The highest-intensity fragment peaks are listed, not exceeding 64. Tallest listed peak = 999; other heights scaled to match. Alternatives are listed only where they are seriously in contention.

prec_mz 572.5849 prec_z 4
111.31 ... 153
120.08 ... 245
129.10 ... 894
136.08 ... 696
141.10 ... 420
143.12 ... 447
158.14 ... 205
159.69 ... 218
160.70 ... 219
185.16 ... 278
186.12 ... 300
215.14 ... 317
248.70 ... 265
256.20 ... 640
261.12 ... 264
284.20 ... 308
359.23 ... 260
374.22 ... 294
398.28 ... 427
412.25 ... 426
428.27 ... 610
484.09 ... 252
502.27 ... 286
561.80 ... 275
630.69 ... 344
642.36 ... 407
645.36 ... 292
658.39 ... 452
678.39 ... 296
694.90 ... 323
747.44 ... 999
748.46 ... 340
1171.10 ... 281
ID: [Carbamidomethyl]-KLVPYQIVNKDGKPYIQVK
P(correct): 35%
Neutral mass: 2286.310 Da
Fragment ions: y1-H2O = 129.10; imm Y = 136.08; b2-H2O++ = 141.10; b1 = 186.12; y6++ = 374.22; b3 = 398.28; PYQI internal = 502.27; y16+++ = 630.69; y11++ = 645.36; b5 = 658.39; b11++ = 678.39; y12++ = 694.90; y6 = 747.44

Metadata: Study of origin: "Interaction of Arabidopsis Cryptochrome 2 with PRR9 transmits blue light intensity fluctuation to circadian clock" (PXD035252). Species sampled: Arabidopsis thaliana. Sample details: genotype: PRR9:PRR9-GFP transgenic; material: seedlings; treatment: blue light 40 µmol m-2 s-1; time: 5 h blue light from ZT0 (ZT5); medium: MS medium with 3% sucrose; extract: GFP-Trap immunoprecipitation of PRR9-GFP, on-bead trypsin digest. Digestion protease: trypsin. The spectra come from Orbitrap Fusion Lumos, and fragmentation was by HCD.